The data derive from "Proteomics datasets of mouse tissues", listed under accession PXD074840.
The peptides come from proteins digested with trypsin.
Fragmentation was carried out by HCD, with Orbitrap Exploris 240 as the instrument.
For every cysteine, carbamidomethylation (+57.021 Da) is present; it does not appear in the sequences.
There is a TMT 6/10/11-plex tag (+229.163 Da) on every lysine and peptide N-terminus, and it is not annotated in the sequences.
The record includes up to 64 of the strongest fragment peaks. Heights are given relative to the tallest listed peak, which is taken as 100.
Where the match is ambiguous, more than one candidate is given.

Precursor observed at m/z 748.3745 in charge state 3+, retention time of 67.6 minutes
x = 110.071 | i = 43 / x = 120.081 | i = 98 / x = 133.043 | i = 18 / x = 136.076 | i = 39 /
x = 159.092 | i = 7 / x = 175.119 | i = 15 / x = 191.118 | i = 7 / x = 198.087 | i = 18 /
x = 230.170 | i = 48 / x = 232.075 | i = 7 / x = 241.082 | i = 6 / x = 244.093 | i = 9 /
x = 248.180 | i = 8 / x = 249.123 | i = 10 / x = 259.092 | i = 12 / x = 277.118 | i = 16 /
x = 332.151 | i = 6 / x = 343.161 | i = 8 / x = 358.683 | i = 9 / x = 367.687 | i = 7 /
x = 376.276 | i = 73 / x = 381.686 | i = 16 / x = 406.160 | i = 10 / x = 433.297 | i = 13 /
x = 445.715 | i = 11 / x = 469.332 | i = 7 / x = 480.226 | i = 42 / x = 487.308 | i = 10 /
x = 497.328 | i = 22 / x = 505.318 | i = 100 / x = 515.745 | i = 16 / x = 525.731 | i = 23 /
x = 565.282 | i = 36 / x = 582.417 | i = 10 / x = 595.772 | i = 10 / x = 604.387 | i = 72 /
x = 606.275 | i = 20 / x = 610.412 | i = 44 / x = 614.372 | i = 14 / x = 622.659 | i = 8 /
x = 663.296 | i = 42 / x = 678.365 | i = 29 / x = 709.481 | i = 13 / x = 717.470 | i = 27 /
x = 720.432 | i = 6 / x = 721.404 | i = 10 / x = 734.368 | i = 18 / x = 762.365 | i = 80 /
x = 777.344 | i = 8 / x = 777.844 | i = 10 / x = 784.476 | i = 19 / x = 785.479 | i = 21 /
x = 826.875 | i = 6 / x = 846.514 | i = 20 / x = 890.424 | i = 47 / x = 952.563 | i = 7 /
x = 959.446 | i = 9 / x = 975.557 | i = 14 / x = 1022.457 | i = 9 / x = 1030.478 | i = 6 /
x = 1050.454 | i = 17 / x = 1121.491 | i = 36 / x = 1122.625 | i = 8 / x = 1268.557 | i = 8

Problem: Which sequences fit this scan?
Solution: TCDGVQCAFEELVEK [very high]

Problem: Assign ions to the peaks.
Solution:
imm(F)	120.081
imm(C(cam))	133.043
whole tag	230.170
internal-CA	232.075
internal-EE-H2O	241.082
internal-FE-CO	249.123
internal-EE	259.092
internal-FE	277.118
y(1)	376.276
internal-FEE	406.160
y(2)-H2O	487.308
y(2)	505.318
y(3)	604.387
b(3)	606.275
b(4)	663.296
y(4)	717.470
a(5)	734.368
b(5)	762.365
y(5)	846.514
b(6)	890.424
y(6)	975.557
a(7)	1022.457
b(7)	1050.454
b(8)	1121.491
y(7)	1122.625
b(9)	1268.557

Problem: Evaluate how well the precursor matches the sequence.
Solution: We calculate m/z 748.3745, so the error is +0.1 ppm.

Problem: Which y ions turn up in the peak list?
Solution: y1, y2, y3, y4, y5, y6 and y7.